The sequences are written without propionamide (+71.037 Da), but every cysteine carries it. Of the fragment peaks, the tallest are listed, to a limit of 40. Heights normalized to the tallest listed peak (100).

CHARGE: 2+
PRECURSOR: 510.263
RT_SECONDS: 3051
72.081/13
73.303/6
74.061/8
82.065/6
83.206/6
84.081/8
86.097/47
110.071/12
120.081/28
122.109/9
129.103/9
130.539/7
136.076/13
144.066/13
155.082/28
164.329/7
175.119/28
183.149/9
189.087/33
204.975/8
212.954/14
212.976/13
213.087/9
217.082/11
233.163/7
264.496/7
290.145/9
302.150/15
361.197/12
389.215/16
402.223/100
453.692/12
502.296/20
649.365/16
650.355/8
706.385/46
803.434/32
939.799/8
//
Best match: DTPGFIVN[+0.9840]R (99%)
Formula: C45H70N12O15
Cleavages seen: 7 of 8
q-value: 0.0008
Measured neutral mass: 1018.511 Da
Stretches of unproven order: D1-T2
Ion assignments: y7++ at 402.223; imm. L/I at 86.097; y6 at 706.385; a2 at 189.087; y7 at 803.434; int PG at 155.082; imm. F at 120.081; y1 at 175.119; y4 at 502.296; y3 at 389.215; y5 at 649.365; int PGF at 302.150; imm. V at 72.081; b2 at 217.082; y2 at 290.145; imm. T at 74.061

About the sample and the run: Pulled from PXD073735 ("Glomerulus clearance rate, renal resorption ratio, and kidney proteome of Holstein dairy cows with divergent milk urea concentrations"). In terms of species, the sample is from Bos taurus. Experimental condition: strain: German Holstein; material: kidney cortex and medulla; medium: total mixed ration, 15% crude protein. Cleaved with trypsin. Data were collected on Q Exactive HF.